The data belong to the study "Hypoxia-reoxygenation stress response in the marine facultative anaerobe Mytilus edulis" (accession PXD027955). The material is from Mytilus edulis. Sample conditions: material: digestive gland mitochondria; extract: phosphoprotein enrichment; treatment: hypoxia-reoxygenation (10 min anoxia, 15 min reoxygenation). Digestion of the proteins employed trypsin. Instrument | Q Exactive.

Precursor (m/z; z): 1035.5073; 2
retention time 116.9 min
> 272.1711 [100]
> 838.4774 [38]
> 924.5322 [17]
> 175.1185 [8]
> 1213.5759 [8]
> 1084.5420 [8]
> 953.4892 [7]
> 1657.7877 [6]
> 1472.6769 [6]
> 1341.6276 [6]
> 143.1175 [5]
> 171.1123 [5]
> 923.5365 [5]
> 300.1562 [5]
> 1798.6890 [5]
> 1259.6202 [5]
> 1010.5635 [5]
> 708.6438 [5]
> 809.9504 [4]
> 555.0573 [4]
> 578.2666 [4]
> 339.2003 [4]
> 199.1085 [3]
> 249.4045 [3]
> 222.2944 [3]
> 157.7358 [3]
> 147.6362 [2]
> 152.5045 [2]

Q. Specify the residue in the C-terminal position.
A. Residue: arginine (R).

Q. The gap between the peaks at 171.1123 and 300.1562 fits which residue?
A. It works out to 129.0439, which fits glutamate (E) (residue mass 129.0426).

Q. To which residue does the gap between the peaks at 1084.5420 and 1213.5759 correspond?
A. It works out to 129.0339, which fits glutamate (E) (residue mass 129.0426).

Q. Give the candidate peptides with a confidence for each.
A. GLELGQMQEMDPQIIDPR
Conf.: confident

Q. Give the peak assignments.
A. 143.1175 -> a2 | 171.1123 -> b2 | 175.1185 -> y1 | 272.1711 -> y2 | 300.1562 -> b3 | 339.2003 -> internal-PQI | 838.4774 -> y7 | 953.4892 -> y8 | 1084.5420 -> y9 | 1213.5759 -> y10 | 1341.6276 -> y11 | 1472.6769 -> y12 | 1657.7877 -> y14

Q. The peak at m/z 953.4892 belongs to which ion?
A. m/z 953.4892 represents y8, namely the last 8 residues (DPQIIDPR), charge 1+.

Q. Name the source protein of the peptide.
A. NRCAM (MEDL_4160, A0A8S3Q1P9), residues 991 to 1008; the same sequence is also encoded elsewhere (other genes: 1).

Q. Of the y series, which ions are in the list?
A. y1, y2, y7, y8, y9, y10, y11, y12 and y14.